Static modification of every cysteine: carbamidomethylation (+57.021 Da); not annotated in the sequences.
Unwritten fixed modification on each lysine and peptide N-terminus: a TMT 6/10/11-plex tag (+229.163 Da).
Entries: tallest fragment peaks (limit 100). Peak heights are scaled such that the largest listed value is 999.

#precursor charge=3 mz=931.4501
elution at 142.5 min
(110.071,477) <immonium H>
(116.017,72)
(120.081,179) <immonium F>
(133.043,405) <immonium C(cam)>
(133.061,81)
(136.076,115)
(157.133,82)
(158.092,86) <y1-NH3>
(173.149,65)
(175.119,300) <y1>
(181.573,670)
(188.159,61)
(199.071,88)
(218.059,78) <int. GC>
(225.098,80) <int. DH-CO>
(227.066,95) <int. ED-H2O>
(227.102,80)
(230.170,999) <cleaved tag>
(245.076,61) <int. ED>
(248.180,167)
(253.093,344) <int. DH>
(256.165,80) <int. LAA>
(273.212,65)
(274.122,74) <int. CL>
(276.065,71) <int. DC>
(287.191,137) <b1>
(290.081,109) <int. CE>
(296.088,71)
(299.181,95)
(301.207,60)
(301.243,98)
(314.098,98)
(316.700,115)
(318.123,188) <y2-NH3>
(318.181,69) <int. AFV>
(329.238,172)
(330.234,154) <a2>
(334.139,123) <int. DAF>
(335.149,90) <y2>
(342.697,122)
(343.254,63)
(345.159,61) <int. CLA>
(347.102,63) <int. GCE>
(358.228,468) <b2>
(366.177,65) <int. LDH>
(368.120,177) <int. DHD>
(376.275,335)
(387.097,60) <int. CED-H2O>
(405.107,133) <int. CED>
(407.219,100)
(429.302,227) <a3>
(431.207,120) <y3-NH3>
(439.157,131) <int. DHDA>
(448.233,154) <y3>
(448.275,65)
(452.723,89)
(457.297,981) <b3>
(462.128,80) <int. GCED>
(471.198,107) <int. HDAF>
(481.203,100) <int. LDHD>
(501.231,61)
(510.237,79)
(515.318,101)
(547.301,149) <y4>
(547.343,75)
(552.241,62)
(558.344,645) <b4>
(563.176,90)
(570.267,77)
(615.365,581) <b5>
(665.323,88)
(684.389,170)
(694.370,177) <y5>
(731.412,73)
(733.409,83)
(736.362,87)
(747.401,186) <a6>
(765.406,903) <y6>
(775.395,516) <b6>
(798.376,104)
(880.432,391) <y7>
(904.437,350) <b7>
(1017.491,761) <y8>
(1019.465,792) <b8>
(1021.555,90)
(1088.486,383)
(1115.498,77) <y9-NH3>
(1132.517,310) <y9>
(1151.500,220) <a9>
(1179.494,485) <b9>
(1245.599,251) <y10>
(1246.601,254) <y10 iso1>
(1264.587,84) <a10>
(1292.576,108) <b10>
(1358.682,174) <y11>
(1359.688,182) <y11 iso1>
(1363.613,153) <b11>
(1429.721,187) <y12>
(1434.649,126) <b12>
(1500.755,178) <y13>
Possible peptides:
* GAVTGCEDCLAALLDHDAFVLCR 99%
Formula: C115[13C]4H191N32[15N]O38S3
Theoretical neutral mass: 2791.3294 Da
Error: -0.3 ppm
Explained intensity: 77%
Bond coverage: 22 of 22
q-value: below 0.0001
Protein match: Serine/threonine-protein phosphatase 6 regulatory ankyrin repeat subunit C (Ankrd52, Q8BTI7)
Protein positions: 728-750
Taxon: Mus musculus
Observed mass: 2791.328 Da
Order not fixed by the main ion series: none

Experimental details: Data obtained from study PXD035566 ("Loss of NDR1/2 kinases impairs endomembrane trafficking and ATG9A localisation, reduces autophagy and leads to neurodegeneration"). The origin of the sample is Mus musculus. Conditions of this sample: strain: C57BL/6J background; material: hippocampus; time: postnatal day 20; extract: total proteome (phospho-enrichment flow-through), high-pH reversed-phase fraction; tmt mix: 5 control and 5 Ndr1/2 double knockout hippocampi; fraction: high-pH fraction 4. Digestion enzyme: trypsin. Fragmentation was carried out by HCD, with Orbitrap Eclipse as the instrument.